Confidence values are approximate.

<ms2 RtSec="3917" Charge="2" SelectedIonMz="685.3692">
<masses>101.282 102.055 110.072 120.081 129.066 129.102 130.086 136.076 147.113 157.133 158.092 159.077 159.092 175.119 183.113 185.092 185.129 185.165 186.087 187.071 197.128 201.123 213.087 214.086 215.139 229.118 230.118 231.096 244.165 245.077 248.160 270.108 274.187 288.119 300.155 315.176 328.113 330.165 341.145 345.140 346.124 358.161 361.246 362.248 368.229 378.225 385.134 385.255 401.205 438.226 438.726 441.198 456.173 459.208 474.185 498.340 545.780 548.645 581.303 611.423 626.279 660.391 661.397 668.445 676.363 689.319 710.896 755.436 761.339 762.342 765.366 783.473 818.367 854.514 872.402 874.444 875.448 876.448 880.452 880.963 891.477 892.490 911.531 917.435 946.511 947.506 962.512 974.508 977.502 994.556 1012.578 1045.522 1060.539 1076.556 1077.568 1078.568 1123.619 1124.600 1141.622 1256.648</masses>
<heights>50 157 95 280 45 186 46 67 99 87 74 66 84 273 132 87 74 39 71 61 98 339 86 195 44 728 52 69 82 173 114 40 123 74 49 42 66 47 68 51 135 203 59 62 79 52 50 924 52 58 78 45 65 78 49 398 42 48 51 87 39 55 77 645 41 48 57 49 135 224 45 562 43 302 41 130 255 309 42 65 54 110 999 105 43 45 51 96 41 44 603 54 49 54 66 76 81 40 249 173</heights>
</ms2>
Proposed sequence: LDETGADGLLPIR
Assignment confidence: secure, 99%
Alternative assignments: none
Chemical formula: C59H100N16O21; Monoisotopic mass: 1368.7249 Da; Share of listed intensity explained: 60%; Backbone bonds with an ion: 11 of 12; From protein: Ribonuclease R (rnr, A1B5Z3); Location: 647-659; Species: Paracoccus denitrificans; Observed mass: 1368.724 Da; Residues the ladder does not order: P11-I12
Peak assignments: 102.055 [E immonium], 129.066 [int. GA], 158.092 [y(1)-NH3+], 159.077 [int. TG], 175.119 [y(1)+], 187.071 [int. AD], 201.123 [a(2)+], 213.087 [int. ET-H2O], 229.118 [b(2)+], 231.096 [int. ET], 245.077 [int. DE], 270.108 [int. ETG-H2O], 288.119 [int. ETG], 328.113 [int. DET-H2O], 330.165 [a(3)+], 345.140 [int. TGAD], 346.124 [int. DET], 358.161 [b(3)+], 368.229 [y(3)-NH3+], 385.255 [y(3)+], 441.198 [b(4)-H2O+], 459.208 [b(4)+], 498.340 [y(4)+], 611.423 [y(5)+], 668.445 [y(6)+], 676.363 [precursor-H2O++], 783.473 [y(7)+], 854.514 [y(8)+], 872.402 [b(9)+], 911.531 [y(9)+], 1012.578 [y(10)+], 1123.619 [y(11)-H2O+], 1124.600 [y(11)-NH3+], 1141.622 [y(11)+], 1256.648 [y(12)+]

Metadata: The biological source of the sample is Paracoccus denitrificans SD1. Experimental condition: material: cells. The proteins had been digested by trypsin. MS instrument: Orbitrap Exploris 480 | fragmentation: HCD.